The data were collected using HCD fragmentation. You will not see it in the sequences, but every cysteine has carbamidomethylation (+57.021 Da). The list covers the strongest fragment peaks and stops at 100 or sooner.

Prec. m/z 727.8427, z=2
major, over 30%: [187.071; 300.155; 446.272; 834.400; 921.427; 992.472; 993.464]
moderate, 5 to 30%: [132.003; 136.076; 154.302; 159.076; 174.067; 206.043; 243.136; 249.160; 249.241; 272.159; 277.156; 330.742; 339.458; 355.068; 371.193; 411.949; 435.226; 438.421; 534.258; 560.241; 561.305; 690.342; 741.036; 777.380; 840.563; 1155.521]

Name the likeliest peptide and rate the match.
GELYASGSEDGTLR
Match confidence: secure

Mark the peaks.
Y immonium = 136.076, a2 = 159.076, b2 = 187.071, int EL = 243.136, int LY-CO = 249.160, a3 = 272.159, int LY = 277.156, b3 = 300.155, int LYAS = 435.226, y4 = 446.272, b5 = 534.258, y5 = 561.305, y6 = 690.342, y7 = 777.380, y8 = 834.400, y9 = 921.427, y10 = 992.472, y11 = 1155.521

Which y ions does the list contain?
y4, y5, y6, y7, y8, y9, y10 and y11.